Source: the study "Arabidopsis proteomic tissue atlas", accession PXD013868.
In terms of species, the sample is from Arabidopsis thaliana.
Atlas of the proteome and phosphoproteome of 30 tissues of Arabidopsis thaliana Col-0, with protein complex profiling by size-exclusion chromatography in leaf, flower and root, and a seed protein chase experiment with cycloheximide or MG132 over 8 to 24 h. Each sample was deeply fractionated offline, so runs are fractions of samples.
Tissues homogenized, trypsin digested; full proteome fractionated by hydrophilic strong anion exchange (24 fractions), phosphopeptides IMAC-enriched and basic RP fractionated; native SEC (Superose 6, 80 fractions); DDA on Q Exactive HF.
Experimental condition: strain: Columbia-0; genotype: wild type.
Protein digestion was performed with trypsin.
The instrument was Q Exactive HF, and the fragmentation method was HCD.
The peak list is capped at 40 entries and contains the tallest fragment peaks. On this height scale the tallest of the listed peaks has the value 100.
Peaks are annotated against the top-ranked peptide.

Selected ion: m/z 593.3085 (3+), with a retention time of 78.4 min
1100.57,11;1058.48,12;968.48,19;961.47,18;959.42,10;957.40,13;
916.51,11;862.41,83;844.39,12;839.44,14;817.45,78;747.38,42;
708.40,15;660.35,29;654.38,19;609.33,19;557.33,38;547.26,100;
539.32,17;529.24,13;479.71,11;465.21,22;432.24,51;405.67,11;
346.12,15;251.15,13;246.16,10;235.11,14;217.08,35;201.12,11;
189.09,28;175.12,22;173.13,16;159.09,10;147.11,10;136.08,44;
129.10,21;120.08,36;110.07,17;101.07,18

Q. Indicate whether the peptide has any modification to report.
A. No modifications to list.

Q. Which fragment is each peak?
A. 175.12 = y(1) +R | 246.16 = y(2) +A | 432.24 = y(3) +W | 547.26 = y(4) +D | 660.35 = y(5) +I | 747.38 = y(6) +S | 862.41 = y(7) +D | 961.47 = y(8) +V | 557.33 = b(5) | 654.38 = b(6) +P | 817.45 = b(7) +Y | 916.51 = b(8) +V | 844.39 = y(7)-H2O | 539.32 = b(5)-H2O | 1100.57 = b(10)-H2O | 173.13 = int(SI-CO) | 201.12 = int(SI) | 136.08 = imm. Y | 159.09 = imm. W

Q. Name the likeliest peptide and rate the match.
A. KLVESPYVDSIDWAR 99%
Likely interfering peptide: SEEMVSLFDK/2 at m/z 592.78, with 147.11 = y(1) | 217.08 = b(2) | 346.12 = b(3) | 609.33 = y(5) | 708.40 = y(6) | 968.48 = y(8)